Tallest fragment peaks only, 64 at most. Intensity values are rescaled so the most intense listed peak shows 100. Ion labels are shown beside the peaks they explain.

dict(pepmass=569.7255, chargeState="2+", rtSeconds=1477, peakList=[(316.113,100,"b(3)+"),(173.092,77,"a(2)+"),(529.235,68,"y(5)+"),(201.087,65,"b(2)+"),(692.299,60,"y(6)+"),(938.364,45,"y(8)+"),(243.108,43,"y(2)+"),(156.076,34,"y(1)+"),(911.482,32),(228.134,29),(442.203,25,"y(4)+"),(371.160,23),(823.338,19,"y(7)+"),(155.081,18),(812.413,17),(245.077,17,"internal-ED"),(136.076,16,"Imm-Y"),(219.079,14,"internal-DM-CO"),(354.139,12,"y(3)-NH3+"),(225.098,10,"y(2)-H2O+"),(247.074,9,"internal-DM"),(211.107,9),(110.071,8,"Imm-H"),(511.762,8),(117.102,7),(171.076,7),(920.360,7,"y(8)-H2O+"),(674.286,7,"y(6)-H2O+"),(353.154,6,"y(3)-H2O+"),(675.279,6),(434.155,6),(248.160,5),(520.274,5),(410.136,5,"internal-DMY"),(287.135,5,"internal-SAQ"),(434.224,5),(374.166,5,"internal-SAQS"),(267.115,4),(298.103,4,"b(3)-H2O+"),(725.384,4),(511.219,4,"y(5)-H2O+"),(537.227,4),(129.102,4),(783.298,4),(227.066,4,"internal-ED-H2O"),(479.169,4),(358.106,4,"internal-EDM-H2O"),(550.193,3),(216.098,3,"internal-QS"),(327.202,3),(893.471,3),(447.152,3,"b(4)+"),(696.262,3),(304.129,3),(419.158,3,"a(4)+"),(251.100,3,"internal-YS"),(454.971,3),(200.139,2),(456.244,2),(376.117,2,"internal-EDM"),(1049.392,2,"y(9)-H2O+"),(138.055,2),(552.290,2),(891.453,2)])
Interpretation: AEDMYSAQSH
How sure: almost certain, 99%
Chemical formula: C46H67N13O19S | Share of listed intensity explained: 75% | Backbone bonds with an ion: 7 of 9 | Measured neutral mass: 1137.436 Da

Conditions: Organism: Homo sapiens. Method used for fragmentation: HCD.